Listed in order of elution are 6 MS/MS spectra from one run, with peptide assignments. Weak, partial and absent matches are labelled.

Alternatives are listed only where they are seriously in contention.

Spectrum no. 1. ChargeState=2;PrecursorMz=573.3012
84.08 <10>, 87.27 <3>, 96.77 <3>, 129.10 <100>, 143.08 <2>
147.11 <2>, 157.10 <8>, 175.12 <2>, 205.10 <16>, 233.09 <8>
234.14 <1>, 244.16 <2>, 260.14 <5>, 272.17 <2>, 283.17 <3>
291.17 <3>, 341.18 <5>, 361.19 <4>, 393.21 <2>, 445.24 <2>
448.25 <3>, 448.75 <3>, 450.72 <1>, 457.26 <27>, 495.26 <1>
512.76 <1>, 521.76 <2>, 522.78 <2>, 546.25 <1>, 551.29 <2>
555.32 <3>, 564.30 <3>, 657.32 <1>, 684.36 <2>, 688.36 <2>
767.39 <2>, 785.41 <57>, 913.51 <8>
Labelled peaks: 84.08 imm K-NH3 | 129.10 y_1-H2O | 147.11 y_1 | 205.10 a_2 | 233.09 b_2 | 234.14 y_2 | 260.14 internal-MK | 283.17 internal-PK[+57.0215] | 291.17 y_3 | 341.18 internal-KPD | 361.19 b_3 | 393.21 y_7²⁺ | 448.25 y_8-H2O²⁺ | 448.75 y_8-NH3²⁺ | 457.26 y_8²⁺ | 495.26 internal-PDPK[+57.0215] | 522.78 y_9²⁺ | 564.30 precursor-H2O²⁺ | 688.36 y_6 | 767.39 y_7-H2O | 785.41 y_7 | 913.51 y_8
Best candidate: TMKPDPK[+57.0215]GSK [moderate]

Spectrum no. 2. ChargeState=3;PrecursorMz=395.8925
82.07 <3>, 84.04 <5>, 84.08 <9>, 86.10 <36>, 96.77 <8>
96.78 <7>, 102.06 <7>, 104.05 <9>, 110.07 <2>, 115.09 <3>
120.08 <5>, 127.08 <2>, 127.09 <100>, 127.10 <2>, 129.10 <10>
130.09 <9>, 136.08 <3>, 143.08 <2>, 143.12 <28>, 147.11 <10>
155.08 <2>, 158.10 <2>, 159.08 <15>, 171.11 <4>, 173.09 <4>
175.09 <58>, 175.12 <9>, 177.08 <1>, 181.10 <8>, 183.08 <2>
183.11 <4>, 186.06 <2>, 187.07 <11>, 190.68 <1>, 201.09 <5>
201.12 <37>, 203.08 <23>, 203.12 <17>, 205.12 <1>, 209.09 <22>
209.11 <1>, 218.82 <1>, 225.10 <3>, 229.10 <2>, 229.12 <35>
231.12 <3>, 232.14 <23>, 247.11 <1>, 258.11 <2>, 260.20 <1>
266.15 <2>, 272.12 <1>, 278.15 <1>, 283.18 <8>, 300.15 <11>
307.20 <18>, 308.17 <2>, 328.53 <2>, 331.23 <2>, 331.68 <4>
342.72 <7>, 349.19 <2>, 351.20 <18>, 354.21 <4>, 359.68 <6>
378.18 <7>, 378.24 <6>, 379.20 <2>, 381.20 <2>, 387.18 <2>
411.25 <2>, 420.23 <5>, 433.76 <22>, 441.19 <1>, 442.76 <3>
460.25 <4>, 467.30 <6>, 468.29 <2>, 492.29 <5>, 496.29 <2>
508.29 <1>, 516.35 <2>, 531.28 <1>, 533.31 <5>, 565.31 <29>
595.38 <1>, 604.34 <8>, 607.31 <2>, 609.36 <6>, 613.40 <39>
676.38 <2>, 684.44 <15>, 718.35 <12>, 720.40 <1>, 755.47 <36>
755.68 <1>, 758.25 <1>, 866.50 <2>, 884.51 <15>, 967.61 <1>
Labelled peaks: 84.04 imm E-H2O | 84.08 imm K-NH3 | 86.10 imm L/I | 102.06 imm E | 104.05 imm M | 129.10 y_1-H2O | 130.09 y_1-NH3 | 147.11 y_1 | 175.09 a_2 | 203.08 b_2 | 260.20 y_2 | 272.12 internal-EAA | 300.15 internal-VEA | 307.20 y_5²⁺ | 328.53 y_9³⁺ | 331.23 y_3 | 342.72 y_6²⁺ | 354.21 internal-APK[+57.0215] | 378.24 y_7²⁺ | 433.76 y_8-H2O²⁺ | 442.76 y_8²⁺ | 467.30 internal-PK[+57.0215]AI | 492.29 y_9²⁺ | 516.35 y_4 | 613.40 y_5 | 684.44 y_6 | 755.47 y_7 | 866.50 y_8-H2O | 884.51 y_8
Best candidate: AMVEAAPK[+57.0215]AIK [high]
Calculated monoisotopic mass: 1184.6587 Da | Precursor error: -2.6 ppm | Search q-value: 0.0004

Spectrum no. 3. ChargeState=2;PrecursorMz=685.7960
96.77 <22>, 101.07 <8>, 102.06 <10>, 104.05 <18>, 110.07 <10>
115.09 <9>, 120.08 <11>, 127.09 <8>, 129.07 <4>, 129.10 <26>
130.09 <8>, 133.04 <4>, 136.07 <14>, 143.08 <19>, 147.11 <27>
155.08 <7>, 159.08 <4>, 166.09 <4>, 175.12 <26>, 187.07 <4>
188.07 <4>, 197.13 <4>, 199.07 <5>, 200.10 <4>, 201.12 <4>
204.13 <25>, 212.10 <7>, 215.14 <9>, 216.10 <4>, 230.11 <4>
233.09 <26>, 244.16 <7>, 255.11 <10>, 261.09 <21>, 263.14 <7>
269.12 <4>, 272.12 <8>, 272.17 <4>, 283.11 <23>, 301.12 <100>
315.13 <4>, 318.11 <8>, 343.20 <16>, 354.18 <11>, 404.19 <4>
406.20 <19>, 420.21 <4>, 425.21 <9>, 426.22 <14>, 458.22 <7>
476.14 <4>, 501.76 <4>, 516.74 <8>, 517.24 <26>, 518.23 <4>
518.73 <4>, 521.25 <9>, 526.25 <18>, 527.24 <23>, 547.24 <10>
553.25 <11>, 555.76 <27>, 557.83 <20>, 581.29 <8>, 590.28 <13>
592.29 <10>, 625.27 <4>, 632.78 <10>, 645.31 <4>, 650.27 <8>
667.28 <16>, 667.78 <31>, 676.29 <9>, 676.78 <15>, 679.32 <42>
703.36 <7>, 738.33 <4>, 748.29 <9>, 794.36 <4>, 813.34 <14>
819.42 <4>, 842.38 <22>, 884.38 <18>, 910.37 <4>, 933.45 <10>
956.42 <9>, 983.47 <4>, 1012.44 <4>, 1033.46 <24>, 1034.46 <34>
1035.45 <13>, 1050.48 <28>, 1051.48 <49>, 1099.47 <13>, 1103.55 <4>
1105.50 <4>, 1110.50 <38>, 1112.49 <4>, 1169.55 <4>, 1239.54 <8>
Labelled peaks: 102.06 imm E | 104.05 imm M | 129.10 y_1-H2O | 130.09 y_1-NH3 | 136.07 imm Y | 147.11 y_1 | 204.13 y_2 | 233.09 a_2 | 261.09 b_2 | 269.12 internal-GPN | 318.11 b_3 | 420.21 y_4 | 518.73 y_10-NH3²⁺ | 521.25 y_5 | 527.24 y_10²⁺ | 547.24 y_11-NH3²⁺ | 555.76 y_11²⁺ | 592.29 y_6 | 676.78 precursor-H2O²⁺ | 679.32 y_7 | 842.38 y_8 | 956.42 y_9 | 1110.50 y_11 | 1239.54 y_12
Best candidate: MEGPNYSATSEGK [very high]
Calculated monoisotopic mass: 1369.5820 Da | Precursor error: -3.3 ppm | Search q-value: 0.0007

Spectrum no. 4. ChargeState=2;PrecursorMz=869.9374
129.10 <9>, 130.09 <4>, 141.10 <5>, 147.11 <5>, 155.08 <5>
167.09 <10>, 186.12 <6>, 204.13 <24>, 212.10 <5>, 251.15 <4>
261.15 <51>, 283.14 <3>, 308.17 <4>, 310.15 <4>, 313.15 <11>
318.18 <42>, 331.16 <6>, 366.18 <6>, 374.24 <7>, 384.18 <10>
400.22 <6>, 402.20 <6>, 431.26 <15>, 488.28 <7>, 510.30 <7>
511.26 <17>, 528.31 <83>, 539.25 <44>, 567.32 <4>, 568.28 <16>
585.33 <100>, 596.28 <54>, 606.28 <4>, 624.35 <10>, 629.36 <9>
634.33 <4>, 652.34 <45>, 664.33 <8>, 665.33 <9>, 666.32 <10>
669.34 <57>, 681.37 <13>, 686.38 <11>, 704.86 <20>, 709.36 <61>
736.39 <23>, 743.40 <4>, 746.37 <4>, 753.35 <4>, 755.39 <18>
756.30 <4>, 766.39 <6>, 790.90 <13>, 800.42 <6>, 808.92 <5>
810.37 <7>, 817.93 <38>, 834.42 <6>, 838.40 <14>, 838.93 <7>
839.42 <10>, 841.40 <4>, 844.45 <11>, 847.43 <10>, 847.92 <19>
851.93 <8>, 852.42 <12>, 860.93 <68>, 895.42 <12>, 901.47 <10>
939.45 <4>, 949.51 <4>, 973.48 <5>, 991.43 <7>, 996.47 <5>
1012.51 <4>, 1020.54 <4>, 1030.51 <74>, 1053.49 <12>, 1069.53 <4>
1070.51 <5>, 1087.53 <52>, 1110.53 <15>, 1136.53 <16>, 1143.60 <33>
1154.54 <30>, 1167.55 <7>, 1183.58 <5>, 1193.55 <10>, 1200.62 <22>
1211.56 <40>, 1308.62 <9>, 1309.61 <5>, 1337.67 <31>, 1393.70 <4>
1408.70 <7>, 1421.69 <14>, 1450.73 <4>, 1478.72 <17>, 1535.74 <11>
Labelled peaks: 129.10 y_1-H2O | 130.09 y_1-NH3 | 147.11 y_1 | 155.08 internal-PG | 186.12 y_2-H2O | 204.13 y_2 | 212.10 b_3-H2O | 251.15 internal-HI | 261.15 y_3 | 308.17 internal-HIG | 310.15 internal-TAH | 313.15 b_4-H2O | 331.16 b_4 | 374.24 y_4 | 384.18 b_5-H2O | 402.20 b_5 | 431.26 y_5 | 511.26 a_6 | 528.31 y_6 | 539.25 b_6 | 606.28 b_12²⁺ | 624.35 a_7 | 629.36 y_7 | 634.33 b_7-H2O | 652.34 b_7 | 669.34 y_13²⁺ | 681.37 a_8 | 704.86 y_14²⁺ | 709.36 b_8 | 743.40 y_8 | 746.37 y_15-H2O²⁺ | 755.39 y_15²⁺ | 790.90 y_16²⁺ | 834.42 y_17²⁺ | 844.45 y_9 | 860.93 precursor-H2O²⁺ | 895.42 b_9 | 996.47 b_10 | 1012.51 y_10-H2O | 1030.51 y_10 | 1069.53 y_11-H2O | 1070.51 y_11-NH3 | 1087.53 y_11 | 1183.58 y_12-NH3 | 1193.55 b_12-H2O | 1200.62 y_12 | 1211.56 b_12 | 1308.62 b_13 | 1337.67 y_13 | 1408.70 y_14 | 1450.73 a_15 | 1478.72 b_15 | 1535.74 b_16
Best candidate: ASATAHIGE[+57.0215]TNTPGLGGK [low] / ASATAHIGETNTPGLGGK[+57.0215] [very low]
These differ only in where the modification sits.

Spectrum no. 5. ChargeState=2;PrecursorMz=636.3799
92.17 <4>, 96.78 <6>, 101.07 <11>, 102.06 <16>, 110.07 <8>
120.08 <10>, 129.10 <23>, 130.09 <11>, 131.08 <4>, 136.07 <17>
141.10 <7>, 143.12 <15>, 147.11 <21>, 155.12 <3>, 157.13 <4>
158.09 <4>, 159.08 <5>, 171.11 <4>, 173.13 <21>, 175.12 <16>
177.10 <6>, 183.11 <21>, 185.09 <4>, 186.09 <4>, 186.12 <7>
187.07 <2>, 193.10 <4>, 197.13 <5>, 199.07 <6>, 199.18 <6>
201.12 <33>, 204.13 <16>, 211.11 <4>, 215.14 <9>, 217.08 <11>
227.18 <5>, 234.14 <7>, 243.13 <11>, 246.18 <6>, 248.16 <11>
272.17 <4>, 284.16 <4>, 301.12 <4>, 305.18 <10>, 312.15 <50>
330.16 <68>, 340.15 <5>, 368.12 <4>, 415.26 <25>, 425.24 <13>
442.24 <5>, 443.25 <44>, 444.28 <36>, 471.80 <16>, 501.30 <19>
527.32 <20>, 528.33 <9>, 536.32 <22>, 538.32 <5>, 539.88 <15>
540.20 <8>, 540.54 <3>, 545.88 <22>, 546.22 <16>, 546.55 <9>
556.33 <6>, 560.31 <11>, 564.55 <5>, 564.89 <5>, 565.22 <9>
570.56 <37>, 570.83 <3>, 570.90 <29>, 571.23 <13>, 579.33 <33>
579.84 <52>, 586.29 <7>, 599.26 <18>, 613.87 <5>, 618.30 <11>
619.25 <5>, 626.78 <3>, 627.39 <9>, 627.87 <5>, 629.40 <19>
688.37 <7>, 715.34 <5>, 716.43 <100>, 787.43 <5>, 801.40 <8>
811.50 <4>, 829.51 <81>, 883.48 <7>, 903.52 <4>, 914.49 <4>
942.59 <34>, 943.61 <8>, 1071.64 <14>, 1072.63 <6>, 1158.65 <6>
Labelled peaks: 102.06 imm E | 129.10 y_1-H2O | 130.09 y_1-NH3 | 147.11 y_1 | 173.13 a_2 | 183.11 b_2-H2O | 197.13 internal-PV | 199.07 internal-SE-H2O | 199.18 internal-LL-CO | 201.12 b_2 | 215.14 internal-EL-CO | 217.08 internal-SE | 227.18 internal-LL | 243.13 internal-EL | 248.16 y_2 | 312.15 b_3-H2O | 330.16 b_3 | 415.26 y_7²⁺ | 425.24 b_4-H2O | 443.25 b_4 | 444.28 y_4 | 471.80 y_8²⁺ | 527.32 y_9-H2O²⁺ | 536.32 y_9²⁺ | 538.32 b_5-H2O | 556.33 b_5 | 570.83 y_10-H2O²⁺ | 579.84 y_10²⁺ | 627.87 precursor-NH3²⁺ | 629.40 y_5 | 716.43 y_6 | 811.50 y_7-H2O | 829.51 y_7 | 942.59 y_8 | 1071.64 y_9
Best candidate: LSELLSK[+57.0215]PVTK [moderate]

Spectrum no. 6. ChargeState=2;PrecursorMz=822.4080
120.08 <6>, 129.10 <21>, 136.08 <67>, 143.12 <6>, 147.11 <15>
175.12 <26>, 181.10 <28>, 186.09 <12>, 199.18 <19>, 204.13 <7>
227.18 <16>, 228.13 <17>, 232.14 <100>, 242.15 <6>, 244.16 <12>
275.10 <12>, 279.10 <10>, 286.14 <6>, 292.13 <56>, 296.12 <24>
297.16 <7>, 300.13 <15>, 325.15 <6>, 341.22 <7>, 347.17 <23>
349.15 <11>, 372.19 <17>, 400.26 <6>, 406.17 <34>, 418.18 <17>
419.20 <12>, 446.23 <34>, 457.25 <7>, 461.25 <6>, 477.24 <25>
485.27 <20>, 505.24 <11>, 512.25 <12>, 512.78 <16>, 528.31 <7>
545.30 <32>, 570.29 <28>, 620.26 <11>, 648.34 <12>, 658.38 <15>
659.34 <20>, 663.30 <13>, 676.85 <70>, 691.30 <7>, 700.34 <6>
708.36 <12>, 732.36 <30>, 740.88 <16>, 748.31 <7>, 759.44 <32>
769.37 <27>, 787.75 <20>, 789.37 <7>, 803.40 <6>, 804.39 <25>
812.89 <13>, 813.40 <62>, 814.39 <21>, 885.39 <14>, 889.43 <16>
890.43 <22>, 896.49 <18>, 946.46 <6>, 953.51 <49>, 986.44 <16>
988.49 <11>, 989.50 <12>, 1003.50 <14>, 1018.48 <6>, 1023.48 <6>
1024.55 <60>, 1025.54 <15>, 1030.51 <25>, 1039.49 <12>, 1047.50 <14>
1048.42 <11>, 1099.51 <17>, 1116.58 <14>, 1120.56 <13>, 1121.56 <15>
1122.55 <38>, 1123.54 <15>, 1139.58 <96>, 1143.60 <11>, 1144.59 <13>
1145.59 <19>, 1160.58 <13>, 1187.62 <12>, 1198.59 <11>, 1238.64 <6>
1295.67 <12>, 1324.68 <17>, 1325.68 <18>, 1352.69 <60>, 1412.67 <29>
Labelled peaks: 136.08 imm Y | 175.12 y_1 | 186.09 internal-QG | 232.14 y_2 | 275.10 b_2-NH3 | 286.14 internal-VN[+0.9840]A | 292.13 b_2 | 347.17 y_3 | 349.15 b_3 | 406.17 b_4 | 446.23 y_4 | 477.24 a_5 | 505.24 b_5 | 512.78 y_10²⁺ | 545.30 y_5 | 570.29 y_11²⁺ | 620.26 b_6 | 648.34 y_13²⁺ | 658.38 y_6 | 676.85 y_14²⁺ | 691.30 b_7 | 732.36 y_15-NH3²⁺ | 740.88 y_15²⁺ | 759.44 y_7 | 813.40 precursor-H2O²⁺ | 885.39 b_9 | 896.49 y_8 | 953.51 y_9 | 986.44 b_10 | 1024.55 y_10 | 1099.51 b_11 | 1121.56 y_11-H2O | 1122.55 y_11-NH3 | 1139.58 y_11 | 1198.59 b_12 | 1238.64 y_12 | 1295.67 y_13 | 1352.69 y_14 | 1412.67 b_14
Best candidate: YQGGVN[+0.9840]AGHTIVVDGR [very high]
Calculated monoisotopic mass: 1642.8063 Da | Precursor error: -3.0 ppm | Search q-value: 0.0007

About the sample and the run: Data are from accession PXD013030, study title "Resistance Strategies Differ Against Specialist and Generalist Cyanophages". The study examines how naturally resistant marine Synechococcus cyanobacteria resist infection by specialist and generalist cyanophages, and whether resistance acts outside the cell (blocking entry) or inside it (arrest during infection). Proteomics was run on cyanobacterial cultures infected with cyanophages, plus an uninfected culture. Sample details: organism: Synechococcus; treatment: cyanophage infection. Proteins were proteolysed with trypsin. Spectra from Q Exactive, fragmentation method HCD.